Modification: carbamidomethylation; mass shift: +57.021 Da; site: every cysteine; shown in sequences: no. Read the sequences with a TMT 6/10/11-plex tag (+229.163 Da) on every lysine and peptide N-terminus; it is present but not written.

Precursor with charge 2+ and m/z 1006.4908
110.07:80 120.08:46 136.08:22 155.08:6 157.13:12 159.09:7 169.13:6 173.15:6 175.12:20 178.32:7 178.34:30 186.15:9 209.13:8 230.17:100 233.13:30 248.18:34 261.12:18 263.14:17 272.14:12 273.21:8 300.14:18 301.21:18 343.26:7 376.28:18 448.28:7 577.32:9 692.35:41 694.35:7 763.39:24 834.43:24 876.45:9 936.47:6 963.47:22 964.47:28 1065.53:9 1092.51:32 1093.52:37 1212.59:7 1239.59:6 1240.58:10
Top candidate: AFEDAAEEFHPYIPF 0.99
PTMs: only the fixed ones; Elemental formula: C94[13C]4H131N18[15N]O27; Calculated monoisotopic mass: 2010.9566 Da; Backbone bonds with an ion: 10 of 14; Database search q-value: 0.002; Protein's organism: Homo sapiens; Measured neutral mass: 2010.967 Da
Fragment matches: y2 (263.14); b1 (301.21); b2 (448.28); b3 (577.32); b4 (692.35); b5 (763.39); b6 (834.43); b7 (963.47); b8 (1092.51); b9 (1239.59); a1 (273.21); PY-28 internal (233.13); PY internal (261.12); H immonium (110.07); F immonium (120.08); Y immonium (136.08); tag ion (230.17); b8+i (1093.52)

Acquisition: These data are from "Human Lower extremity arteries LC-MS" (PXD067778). The analysed material came from Homo sapiens. The sample: material: lower extremity artery. Digestion protease: trypsin. Peptides were fragmented with HCD and the spectra were recorded on TripleTOF 5600.